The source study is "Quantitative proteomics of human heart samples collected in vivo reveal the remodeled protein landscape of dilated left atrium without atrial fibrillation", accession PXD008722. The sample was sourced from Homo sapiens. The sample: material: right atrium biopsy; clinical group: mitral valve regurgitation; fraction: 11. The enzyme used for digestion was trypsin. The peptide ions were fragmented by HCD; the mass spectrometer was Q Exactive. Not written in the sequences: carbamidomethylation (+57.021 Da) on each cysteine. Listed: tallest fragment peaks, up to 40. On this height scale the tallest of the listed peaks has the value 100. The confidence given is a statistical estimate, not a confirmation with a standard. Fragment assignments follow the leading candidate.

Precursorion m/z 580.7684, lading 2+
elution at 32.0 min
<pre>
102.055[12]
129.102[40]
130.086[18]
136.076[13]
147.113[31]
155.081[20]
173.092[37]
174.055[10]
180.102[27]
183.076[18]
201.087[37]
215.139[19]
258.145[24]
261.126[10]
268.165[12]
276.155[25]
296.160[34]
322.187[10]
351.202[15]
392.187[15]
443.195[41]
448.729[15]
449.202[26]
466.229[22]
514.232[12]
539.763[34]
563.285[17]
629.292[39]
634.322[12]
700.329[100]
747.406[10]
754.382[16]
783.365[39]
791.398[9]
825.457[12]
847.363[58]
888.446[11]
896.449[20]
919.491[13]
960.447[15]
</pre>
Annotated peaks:
102.055,a1
129.102,y1-H2O
130.086,y1-NH3
136.076,immonium Y
147.113,y1
173.092,a2
183.076,b2-H2O
201.087,b2
258.145,y2-H2O
261.126,int. LM(+15.99)
276.155,y2
296.160,b3-H2O
443.195,b4-H2O
449.202,y3-NH3
466.229,y3
514.232,b5-H2O
629.292,y4
700.329,y5
783.365,y6-CH4SO
847.363,y6
896.449,y7-CH4SO
960.447,y7
Proposed peptide: EALM(+15.99)AYW(+3.99)EK
Estimated confidence: 90%
Lower-ranked matches: nothing close
Elemental formula: C52H77N11O17S
Precursor mass error: +0.2 ppm
Bonds covered: 7 of 8
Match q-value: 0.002
Measured neutral mass: 1159.522 Da
Order not shown by the fragments: E1-A2